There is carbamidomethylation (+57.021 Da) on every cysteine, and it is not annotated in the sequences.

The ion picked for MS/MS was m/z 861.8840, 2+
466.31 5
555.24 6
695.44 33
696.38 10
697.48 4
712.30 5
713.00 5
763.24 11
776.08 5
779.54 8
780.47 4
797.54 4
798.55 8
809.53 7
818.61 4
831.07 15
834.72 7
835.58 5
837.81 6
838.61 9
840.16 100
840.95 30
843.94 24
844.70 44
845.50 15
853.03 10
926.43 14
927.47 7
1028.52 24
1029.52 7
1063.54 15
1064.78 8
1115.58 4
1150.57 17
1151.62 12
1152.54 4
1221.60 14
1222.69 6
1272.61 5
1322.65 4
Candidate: [+26.0157]-TATTTASHACPFCSGK, leaning, 80%
Measured neutral mass: 1721.753 Da
What each peak is:
695.44  y6
1028.52  b10
1150.57  y10
1063.54  y9
926.43  y8
1221.60  y11
1151.62  y10 isotope
763.24  y14++
853.03  p-H2O++
696.38  y6 isotope
779.54  b8-H2O
798.55  y15++
927.47  y8 isotope
1029.52  b10 isotope
1222.69  y11 isotope
555.24  b6-H2O
1272.61  b12
712.30  y13++
797.54  b8
780.47  b8-H2O isotope
1322.65  y12

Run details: Sampled organism(s): Bacillus subtilis subsp. subtilis str. 168. Recorded for this sample: strain: 168 trp+; material: cells (intracellular proteins); extract: Lys-C digest; method: LTQ Orbitrap Elite, CID. Fragmentation | CID. MS2 resolution: low (0.5 m/z tolerance).